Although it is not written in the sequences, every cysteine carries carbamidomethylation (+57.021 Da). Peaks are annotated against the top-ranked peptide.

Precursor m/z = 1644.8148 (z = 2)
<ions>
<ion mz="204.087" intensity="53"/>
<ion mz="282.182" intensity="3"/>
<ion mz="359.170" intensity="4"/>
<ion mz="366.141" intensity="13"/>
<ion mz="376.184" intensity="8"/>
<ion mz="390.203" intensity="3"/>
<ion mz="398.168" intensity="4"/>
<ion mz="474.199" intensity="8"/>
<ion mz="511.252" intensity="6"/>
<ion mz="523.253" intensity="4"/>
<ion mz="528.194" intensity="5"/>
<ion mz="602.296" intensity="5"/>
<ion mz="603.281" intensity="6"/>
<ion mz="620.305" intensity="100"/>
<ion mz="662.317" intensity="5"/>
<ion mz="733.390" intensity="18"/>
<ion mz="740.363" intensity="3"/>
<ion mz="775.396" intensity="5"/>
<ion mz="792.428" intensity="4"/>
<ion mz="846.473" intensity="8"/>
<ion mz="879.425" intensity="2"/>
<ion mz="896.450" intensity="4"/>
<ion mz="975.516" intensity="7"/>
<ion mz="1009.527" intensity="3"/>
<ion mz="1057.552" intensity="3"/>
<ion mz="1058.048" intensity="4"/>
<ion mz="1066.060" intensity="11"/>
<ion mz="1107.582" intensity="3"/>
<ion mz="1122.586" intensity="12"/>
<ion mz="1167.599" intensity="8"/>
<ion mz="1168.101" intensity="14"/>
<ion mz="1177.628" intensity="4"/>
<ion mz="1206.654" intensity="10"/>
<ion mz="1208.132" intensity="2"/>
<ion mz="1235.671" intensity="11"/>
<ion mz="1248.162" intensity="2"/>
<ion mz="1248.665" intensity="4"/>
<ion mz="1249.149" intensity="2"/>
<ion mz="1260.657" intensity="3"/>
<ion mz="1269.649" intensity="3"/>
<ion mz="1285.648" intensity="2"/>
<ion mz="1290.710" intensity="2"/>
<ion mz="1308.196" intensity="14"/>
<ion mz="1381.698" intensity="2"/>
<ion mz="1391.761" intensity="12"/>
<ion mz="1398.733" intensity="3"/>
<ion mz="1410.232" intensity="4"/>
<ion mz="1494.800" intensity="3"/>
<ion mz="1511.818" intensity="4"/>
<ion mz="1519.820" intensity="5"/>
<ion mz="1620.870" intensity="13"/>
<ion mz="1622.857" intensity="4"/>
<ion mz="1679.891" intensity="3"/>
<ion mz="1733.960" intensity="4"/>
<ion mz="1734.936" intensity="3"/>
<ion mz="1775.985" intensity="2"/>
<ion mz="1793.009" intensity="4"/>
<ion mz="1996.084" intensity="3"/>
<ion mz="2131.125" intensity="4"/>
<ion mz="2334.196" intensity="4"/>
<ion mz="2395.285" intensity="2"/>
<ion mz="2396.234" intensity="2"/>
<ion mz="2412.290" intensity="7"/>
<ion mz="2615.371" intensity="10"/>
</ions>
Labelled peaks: [(376.184, "y3 +NDK"), (523.253, "y4 +F"), (620.305, "y5 +P"), (733.390, "y6 +L"), (846.473, "y7 +L"), (975.516, "y8 +E"), (1122.586, "y9 +F"), (1235.671, "y10 +I"), (1391.761, "y12 +GV"), (1519.820, "y13 +Q"), (1620.870, "y14 +T"), (1733.960, "y15 +I"), (2131.125, "y19"), (1066.060, "y19 2+"), (282.182, "b3 +API"), (792.428, "b8"), (1177.628, "b12"), (1290.710, "b13 +I"), (1679.891, "b16 +FEL"), (602.296, "y5-H2O"), (603.281, "y5-NH3"), (1057.552, "y19-NH3 2+"), (662.317, "b7-NH3"), (775.396, "b8-NH3"), (204.087, "HexNAc oxonium"), (366.141, "HexHexNAc oxonium"), (528.194, "Hex2HexNAc oxonium"), (1206.654, "Y0 2+"), (1308.196, "Y1 2+"), (2412.290, "Y0"), (2615.371, "Y1"), (359.170, "int PFN"), (390.203, "int IFE"), (398.168, "int PEGN"), (474.199, "int PFND"), (511.252, "int PEGNI"), (1058.048, "y19-NH3 2+ isotope")]
Putative peptide: APIPEGNITQGVIFELLPFNDK plus an N-glycan near 876 Da; its composition is open (fairly confident, 90%)
Neutral mass: 3287.615 Da

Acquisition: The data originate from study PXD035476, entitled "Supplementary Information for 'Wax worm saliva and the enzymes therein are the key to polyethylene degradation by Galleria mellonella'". The sample material stems from Galleria mellonella. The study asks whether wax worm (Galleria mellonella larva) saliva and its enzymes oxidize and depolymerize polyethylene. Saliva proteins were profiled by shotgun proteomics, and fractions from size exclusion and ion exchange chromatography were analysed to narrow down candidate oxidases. The sample: material: saliva; time: larva; medium: beeswax. The proteins were cleaved with trypsin. These spectra were measured on Q Exactive HF.